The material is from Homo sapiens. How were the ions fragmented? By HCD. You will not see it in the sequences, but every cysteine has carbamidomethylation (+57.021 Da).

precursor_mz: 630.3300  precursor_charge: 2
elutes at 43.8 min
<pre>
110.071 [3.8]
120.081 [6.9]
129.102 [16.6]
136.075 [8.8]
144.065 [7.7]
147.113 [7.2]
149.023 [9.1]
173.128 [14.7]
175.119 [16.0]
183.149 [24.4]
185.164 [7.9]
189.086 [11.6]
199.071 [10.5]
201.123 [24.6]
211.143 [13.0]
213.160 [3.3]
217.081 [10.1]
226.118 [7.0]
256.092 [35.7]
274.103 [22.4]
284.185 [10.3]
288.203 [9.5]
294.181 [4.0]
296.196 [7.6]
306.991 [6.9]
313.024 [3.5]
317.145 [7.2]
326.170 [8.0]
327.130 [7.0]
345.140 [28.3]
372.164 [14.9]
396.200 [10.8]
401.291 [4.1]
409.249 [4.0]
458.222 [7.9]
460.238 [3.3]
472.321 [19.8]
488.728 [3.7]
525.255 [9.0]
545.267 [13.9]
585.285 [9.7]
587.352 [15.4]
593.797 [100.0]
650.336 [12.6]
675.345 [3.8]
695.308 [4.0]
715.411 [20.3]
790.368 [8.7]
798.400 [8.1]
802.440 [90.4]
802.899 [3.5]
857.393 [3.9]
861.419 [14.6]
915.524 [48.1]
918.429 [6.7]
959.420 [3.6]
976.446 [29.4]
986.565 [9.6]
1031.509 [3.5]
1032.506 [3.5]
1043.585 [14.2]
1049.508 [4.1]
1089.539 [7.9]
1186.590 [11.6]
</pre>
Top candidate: DTGALSQDALLR (confident)
Monoisotopic mass: 1258.6517 Da
Precursor mass error: -5.0 ppm
Share of listed intensity explained: 48%
Bond coverage: 10 of 11
Taxon: Homo sapiens
Measured neutral mass: 1258.645 Da
Order taken from the database: D1-T2
Interpreted peaks: y7 = 802.440 | y8 = 915.524 | b3-H2O = 256.092 | b4 = 345.140 | int(LS) = 201.123 | b3 = 274.103 | y6 = 715.411 | y4 = 472.321 | y1 = 175.119 | y5 = 587.352 | int(LS-CO) = 173.128 | y10 = 1043.585 | a2 = 189.086 | b2-H2O = 199.071 | b2 = 217.081 | y9 = 986.565 | y2 = 288.203 | b5 = 458.222 | a4 = 317.145 | b4-H2O = 327.130 | y3 = 401.291